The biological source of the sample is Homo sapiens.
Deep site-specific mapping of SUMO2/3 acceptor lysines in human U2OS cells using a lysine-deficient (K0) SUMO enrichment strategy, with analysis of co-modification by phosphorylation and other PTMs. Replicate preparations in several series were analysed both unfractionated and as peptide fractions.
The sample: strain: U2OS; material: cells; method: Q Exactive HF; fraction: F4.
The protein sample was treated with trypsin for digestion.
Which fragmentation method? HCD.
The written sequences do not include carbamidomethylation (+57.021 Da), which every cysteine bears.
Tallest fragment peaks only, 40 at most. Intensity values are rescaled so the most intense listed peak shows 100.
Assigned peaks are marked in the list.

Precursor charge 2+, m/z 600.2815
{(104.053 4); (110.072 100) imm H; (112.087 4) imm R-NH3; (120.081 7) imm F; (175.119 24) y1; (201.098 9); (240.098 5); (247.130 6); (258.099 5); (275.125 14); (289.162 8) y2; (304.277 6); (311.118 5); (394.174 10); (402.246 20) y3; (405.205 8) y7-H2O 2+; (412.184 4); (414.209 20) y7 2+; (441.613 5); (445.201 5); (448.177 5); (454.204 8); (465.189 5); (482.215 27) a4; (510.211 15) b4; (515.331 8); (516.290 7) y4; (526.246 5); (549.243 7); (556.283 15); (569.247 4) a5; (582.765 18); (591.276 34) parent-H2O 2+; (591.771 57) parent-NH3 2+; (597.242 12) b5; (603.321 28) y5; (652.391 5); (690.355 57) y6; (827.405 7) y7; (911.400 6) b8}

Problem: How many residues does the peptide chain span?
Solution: It contains 10 residues.

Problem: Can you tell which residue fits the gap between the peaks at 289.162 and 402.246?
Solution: That is a gap of 113.084, so it matches leucine or isoleucine (L/I) (residue mass 113.084).

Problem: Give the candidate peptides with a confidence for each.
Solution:
- (-17.03)-QFNHSSNLNR (confidence 0.99)